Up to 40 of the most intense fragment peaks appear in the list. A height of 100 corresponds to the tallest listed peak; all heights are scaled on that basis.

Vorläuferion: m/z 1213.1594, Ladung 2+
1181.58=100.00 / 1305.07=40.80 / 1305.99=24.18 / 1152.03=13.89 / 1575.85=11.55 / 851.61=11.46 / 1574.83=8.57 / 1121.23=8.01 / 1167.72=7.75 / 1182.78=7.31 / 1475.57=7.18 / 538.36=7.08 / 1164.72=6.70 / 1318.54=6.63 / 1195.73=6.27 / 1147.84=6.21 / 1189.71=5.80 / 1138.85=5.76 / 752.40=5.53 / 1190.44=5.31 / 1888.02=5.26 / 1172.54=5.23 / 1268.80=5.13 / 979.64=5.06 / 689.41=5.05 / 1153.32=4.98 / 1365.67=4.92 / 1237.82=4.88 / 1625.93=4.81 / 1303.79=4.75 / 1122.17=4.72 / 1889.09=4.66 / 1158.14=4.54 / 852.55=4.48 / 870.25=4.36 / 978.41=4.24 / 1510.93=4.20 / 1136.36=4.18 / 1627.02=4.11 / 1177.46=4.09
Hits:
1. [TMTpro]-AVNYVGAGTVEFIM[Oxidation]DSK[TMTpro], probability 90%
Precursor error: +7.7 ppm; Matched intensity: 18%; Bonds covered: 7 of 16; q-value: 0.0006; Observed mass: 2424.304 Da
Interpreted peaks: [(538.36, "y2"), (1189.71, "y7"), (1574.83, "y12"), (752.40, "b4"), (851.61, "b5"), (979.64, "b7"), (1365.67, "b11"), (1625.93, "b13"), (1888.02, "b15"), (852.55, "b5 isotope"), (1627.02, "b13 isotope"), (1889.09, "b15 isotope")]

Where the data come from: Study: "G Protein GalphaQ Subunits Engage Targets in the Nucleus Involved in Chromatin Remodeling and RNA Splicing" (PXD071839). Species of origin: Homo sapiens. The sample: strain: HEK293A; material: cells; extract: streptavidin pulldown of biotinylated proteins; multiplexed conditions: Galphaq(Q209L)-TurboID, Galphaq(wild type)-TurboID, TurboID-CaaX control. The protein sample was treated with trypsin for digestion. Instrument: Orbitrap Fusion; fragmentation: CID. The fragment scans are low resolution (about ±0.5 m/z).